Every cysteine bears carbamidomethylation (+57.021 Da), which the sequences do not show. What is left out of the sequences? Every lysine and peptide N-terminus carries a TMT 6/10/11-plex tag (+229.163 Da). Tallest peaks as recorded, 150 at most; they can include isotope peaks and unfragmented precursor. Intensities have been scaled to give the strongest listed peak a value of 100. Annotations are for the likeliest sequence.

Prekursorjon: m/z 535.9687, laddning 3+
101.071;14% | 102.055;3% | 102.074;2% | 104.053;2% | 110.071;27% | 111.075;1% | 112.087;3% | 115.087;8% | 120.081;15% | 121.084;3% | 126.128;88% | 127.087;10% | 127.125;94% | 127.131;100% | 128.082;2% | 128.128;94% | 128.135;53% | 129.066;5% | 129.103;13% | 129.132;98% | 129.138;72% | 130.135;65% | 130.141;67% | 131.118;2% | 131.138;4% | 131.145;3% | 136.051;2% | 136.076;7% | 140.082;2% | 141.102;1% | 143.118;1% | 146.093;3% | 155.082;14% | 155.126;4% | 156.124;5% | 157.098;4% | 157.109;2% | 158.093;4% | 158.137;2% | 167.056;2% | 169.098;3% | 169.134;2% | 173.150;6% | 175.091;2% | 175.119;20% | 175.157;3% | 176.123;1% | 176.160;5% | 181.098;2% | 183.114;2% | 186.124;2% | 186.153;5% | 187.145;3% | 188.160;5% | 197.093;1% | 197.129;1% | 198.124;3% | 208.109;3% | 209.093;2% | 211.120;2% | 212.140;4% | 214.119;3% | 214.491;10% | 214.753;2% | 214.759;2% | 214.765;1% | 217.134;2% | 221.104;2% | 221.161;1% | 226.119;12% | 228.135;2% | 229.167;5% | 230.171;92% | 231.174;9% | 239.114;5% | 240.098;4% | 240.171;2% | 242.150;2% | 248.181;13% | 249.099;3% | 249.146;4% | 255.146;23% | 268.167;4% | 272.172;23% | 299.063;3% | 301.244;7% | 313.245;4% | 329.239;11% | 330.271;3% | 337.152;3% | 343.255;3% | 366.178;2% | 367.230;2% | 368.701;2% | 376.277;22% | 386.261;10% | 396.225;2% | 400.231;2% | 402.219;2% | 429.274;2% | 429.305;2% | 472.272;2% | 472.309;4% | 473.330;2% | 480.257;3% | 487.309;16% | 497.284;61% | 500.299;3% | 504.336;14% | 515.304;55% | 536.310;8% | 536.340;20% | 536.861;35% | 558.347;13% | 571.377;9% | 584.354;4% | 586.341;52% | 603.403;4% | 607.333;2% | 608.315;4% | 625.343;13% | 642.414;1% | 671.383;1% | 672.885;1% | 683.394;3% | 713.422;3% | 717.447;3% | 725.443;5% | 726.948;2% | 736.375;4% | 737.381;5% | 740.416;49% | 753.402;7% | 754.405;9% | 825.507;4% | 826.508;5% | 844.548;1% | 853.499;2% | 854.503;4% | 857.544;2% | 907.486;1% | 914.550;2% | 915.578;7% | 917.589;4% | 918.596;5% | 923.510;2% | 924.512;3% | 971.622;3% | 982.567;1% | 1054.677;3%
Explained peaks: [(175.119, "y_1"), (272.172, "y_2"), (400.231, "y_3"), (497.284, "y_4"), (249.146, "y_4(2+)"), (625.343, "y_5"), (753.402, "y_6"), (923.510, "y_8"), (329.239, "b_1"), (386.261, "b_2"), (515.304, "b_3"), (586.341, "b_4"), (683.394, "b_5"), (740.416, "b_6"), (853.499, "b_7"), (157.109, "y_1-18"), (158.093, "y_1-17"), (255.146, "y_2-17"), (480.257, "y_4-17"), (608.315, "y_5-17"), (736.375, "y_6-17"), (301.244, "a_1"), (487.309, "a_3"), (558.347, "a_4"), (825.507, "a_7"), (127.087, "internal PG-28"), (141.102, "internal AP-28"), (155.082, "internal PG"), (169.098, "internal AP"), (198.124, "internal QP-28"), (226.119, "internal QP"), (242.150, "internal LQ"), (268.167, "internal PGL"), (396.225, "internal PGLQ"), (101.071, "Imm-Q"), (102.055, "Imm-E"), (112.087, "Imm-R-17"), (230.171, "cleaved tag"), (126.128, "reporter"), (127.125, "reporter"), (127.131, "reporter"), (128.128, "reporter"), (128.135, "reporter"), (129.132, "reporter"), (129.138, "reporter"), (130.135, "reporter"), (130.141, "reporter"), (131.138, "reporter"), (131.145, "reporter"), (102.074, "Imm-Q M+1"), (176.123, "y_1 M+1"), (231.174, "cleaved tag M+1")]
Peptide call: VGEAPGLQQPQPR - high, 99%
Chemical formula: C67[13C]4H117N20[15N]O21 | Error: +0.3 ppm | Matched intensity: 74% | From protein: Tyrosine-protein kinase ABL2 (ABL2, P42684) | Observed mass: 1604.884 Da | Order taken from the database: none

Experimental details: The material is from Homo sapiens. The sample: strain: iPSC line with NKX2-1 GFP and SFTPC tdTomato reporters; material: iPSC-derived alveolar epithelial type 2 cells; genotype: doxycycline-inducible KRAS G12D in AAVS1; extract: whole proteome; tmt mix: doxycycline vs vehicle. The digest was prepared with trypsin. The instrument in this experiment was Q Exactive HF-X. Fragment peaks have been charge-reduced to 1+ wherever their charge could be determined.